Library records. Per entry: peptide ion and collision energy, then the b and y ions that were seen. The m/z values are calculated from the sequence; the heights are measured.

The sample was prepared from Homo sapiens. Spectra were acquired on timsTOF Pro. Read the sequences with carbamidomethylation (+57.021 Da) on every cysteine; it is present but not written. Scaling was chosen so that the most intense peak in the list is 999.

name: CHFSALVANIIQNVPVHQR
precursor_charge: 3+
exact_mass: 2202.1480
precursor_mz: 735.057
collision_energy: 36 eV
mz_array: [298.097, 440.236, 443.716, 445.165, 500.737, 532.197, 557.279, 602.352, 603.234, 613.821, 636.358, 716.318, 734.872, 735.426, 744.426, 815.387, 849.469, 880.002, 886.424, 977.528, 1000.467, 1226.635]
intensity_array: [359, 389, 351, 160, 275, 389, 595, 442, 214, 259, 999, 290, 541, 328, 206, 450, 153, 427, 420, 435, 404, 198]
annotation: ["b2+", "y3+", "b8++", "b3+", "b9++", "b4+", "b10++", "y10++", "b5+", "b11++", "y5+", "b6+", "b13++", "y6+", "y13++", "b7+", "y7+", "y16++", "b8+", "y8+", "b9+", "b11+"]

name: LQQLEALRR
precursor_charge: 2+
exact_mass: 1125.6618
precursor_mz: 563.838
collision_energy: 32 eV
mz_array: [242.150, 331.220, 370.208, 444.304, 483.293, 515.341, 612.335, 644.384, 683.372, 757.468, 796.456, 885.526, 952.557, 1013.585]
intensity_array: [448, 268, 999, 401, 535, 598, 370, 936, 212, 346, 299, 692, 551, 197]
annotation: ["b2+", "y2+", "b3+", "y3+", "b4+", "y4+", "b5+", "y5+", "b6+", "y6+", "b7+", "y7+", "b8+", "y8+"]

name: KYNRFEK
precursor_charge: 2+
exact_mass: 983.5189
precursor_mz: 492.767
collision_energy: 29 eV
mz_array: [292.166, 423.224, 562.310, 579.325, 693.368, 709.378, 838.421, 856.431]
intensity_array: [485, 623, 129, 544, 712, 406, 772, 999]
annotation: ["b2+", "y3+", "b4+", "y4+", "y5+", "b5+", "b6+", "y6+"]

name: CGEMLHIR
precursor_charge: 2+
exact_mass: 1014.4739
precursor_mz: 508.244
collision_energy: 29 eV
mz_array: [218.059, 288.203, 347.102, 425.262, 538.346, 669.386, 798.429, 841.370, 855.451]
intensity_array: [549, 300, 912, 674, 325, 999, 300, 462, 312]
annotation: ["b2+", "y2+", "b3+", "y3+", "y4+", "y5+", "y6+", "b7+", "y7+"]

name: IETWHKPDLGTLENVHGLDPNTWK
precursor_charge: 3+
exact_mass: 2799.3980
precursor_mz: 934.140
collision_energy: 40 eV
mz_array: [323.171, 333.192, 344.182, 434.240, 530.261, 534.267, 640.823, 645.336, 667.320, 705.344, 760.362, 760.891, 761.886, 795.415, 812.410, 817.912, 867.446, 873.446, 930.468, 935.976, 954.976, 964.487, 1003.503, 1007.495, 1021.029, 1067.527, 1067.550, 1078.542, 1136.079, 1184.090, 1234.614, 1280.638, 1327.654, 1520.774]
intensity_array: [153, 460, 386, 153, 173, 626, 360, 579, 420, 300, 166, 366, 586, 233, 440, 280, 353, 67, 173, 579, 406, 293, 999, 67, 340, 160, 333, 473, 186, 153, 73, 286, 266, 73]
annotation: ["y5++", "y2+", "b3+", "y3+", "b4+", "y9++", "y11++", "y5+", "b5+", "y12++", "y6+", "b13++", "y13++", "b6+", "y14++", "b14++", "b15++", "y7+", "y8+", "b16++", "y17++", "b17++", "y18++", "b8+", "b18++", "y9+", "y19++", "b19++", "y20++", "b21++", "b22++", "y11+", "b23++", "b13+"]

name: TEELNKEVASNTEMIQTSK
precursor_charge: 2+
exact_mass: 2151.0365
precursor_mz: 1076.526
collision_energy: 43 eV
mz_array: [335.193, 360.140, 463.251, 473.224, 707.376, 844.405, 943.473, 1014.510, 1051.509, 1138.541, 1308.646]
intensity_array: [228, 456, 771, 824, 596, 806, 175, 210, 386, 631, 999]
annotation: ["y3+", "b3+", "y4+", "b4+", "y6+", "b7+", "b8+", "b9+", "y9+", "y10+", "y12+"]

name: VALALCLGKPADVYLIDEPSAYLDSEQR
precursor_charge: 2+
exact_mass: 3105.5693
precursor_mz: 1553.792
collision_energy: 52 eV
mz_array: [355.234, 519.252, 741.433, 926.549, 1409.618, 1635.786]
intensity_array: [999, 440, 400, 599, 480, 400]
annotation: ["b4+", "y4+", "b7+", "b9+", "y12+", "y14+"]

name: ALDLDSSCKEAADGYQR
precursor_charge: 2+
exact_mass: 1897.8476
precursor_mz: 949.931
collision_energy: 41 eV
mz_array: [413.239, 523.262, 528.266, 615.298, 638.289, 702.330, 709.326, 780.363, 909.406, 1119.499, 1371.596, 1376.600]
intensity_array: [557, 999, 266, 379, 809, 734, 316, 278, 493, 544, 126, 164]
annotation: ["b4+", "y4+", "b5+", "b6+", "y5+", "b7+", "y6+", "y7+", "y8+", "b10+", "y12+", "b13+"]

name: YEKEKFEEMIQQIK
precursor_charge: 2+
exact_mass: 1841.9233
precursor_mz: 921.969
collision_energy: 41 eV
mz_array: [260.197, 293.113, 388.255, 421.208, 516.314, 550.251, 629.398, 678.346, 760.439, 825.414, 889.481, 954.457, 1018.524, 1083.499, 1165.592, 1214.540, 1293.687, 1327.624]
intensity_array: [682, 341, 404, 174, 539, 999, 246, 349, 95, 182, 278, 293, 365, 396, 87, 79, 206, 87]
annotation: ["y2+", "b2+", "y3+", "b3+", "y4+", "b4+", "y5+", "b5+", "y6+", "b6+", "y7+", "b7+", "y8+", "b8+", "y9+", "b9+", "y10+", "b10+"]

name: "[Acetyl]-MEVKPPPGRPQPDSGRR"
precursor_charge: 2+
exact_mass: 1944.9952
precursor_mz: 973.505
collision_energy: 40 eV
mz_array: [402.169, 475.274, 627.317, 878.444, 1131.598, 1471.736]
intensity_array: [325, 541, 999, 217, 120, 590]
annotation: ["b3+", "y4+", "b5+", "b8+", "b10+", "b13+"]

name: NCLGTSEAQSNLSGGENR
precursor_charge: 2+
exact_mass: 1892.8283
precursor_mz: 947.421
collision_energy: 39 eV
mz_array: [275.081, 289.162, 388.165, 418.204, 445.186, 475.226, 532.247, 546.234, 619.279, 633.266, 732.363, 762.309, 833.346, 846.406, 933.438, 961.404, 1061.497, 1132.534, 1275.563, 1348.609, 1362.595, 1506.678]
intensity_array: [536, 573, 975, 292, 962, 573, 999, 573, 755, 292, 536, 280, 292, 329, 536, 317, 865, 122, 451, 524, 573, 439]
annotation: ["b2+", "y2+", "b3+", "y3+", "b4+", "y4+", "y5+", "b5+", "y6+", "b6+", "y7+", "b7+", "b8+", "y8+", "y9+", "b9+", "y10+", "y11+", "b12+", "y13+", "b13+", "y15+"]

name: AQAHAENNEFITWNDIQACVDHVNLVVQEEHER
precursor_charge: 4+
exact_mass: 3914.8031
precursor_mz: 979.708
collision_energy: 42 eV
mz_array: [408.199, 441.220, 479.236, 483.207, 513.254, 556.741, 569.796, 570.263, 608.279, 613.283, 626.818, 663.807, 676.352, 699.306, 722.322, 744.881, 756.847, 813.868, 827.364, 836.365, 851.929, 871.382, 926.433, 931.944, 965.407, 967.463, 991.953, 1025.501, 1031.492, 1088.034, 1112.476, 1145.548, 1202.569, 1225.560, 1295.609, 1326.607, 1346.133, 1402.675]
intensity_array: [545, 298, 791, 895, 882, 765, 753, 376, 169, 493, 311, 804, 130, 726, 765, 999, 350, 298, 506, 584, 467, 571, 363, 350, 921, 285, 467, 765, 791, 519, 285, 350, 130, 597, 765, 480, 558, 584]
annotation: ["b4+", "y3+", "b5+", "b9++", "y8++", "b10++", "y9++", "y4+", "b6+", "b11++", "y10++", "b12++", "y11++", "y5+", "b7+", "y12++", "b13++", "b14++", "y6+", "b8+", "y14++", "b15++", "y7+", "y15++", "b9+", "y16++", "b17++", "y8+", "y17++", "y18++", "b10+", "y19++", "y20++", "b11+", "y21++", "b12+", "y22++", "y23++"]

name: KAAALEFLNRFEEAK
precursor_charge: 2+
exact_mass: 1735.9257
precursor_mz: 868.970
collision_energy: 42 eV
mz_array: [271.176, 342.214, 347.193, 455.298, 476.235, 584.340, 623.304, 731.409, 779.405, 844.493, 893.448, 1006.532, 1153.600, 1282.643]
intensity_array: [869, 947, 298, 999, 675, 921, 610, 208, 130, 337, 571, 739, 130, 389]
annotation: ["b3+", "b4+", "y3+", "b5+", "y4+", "b6+", "y5+", "b7+", "y6+", "b8+", "y7+", "y8+", "y9+", "y10+"]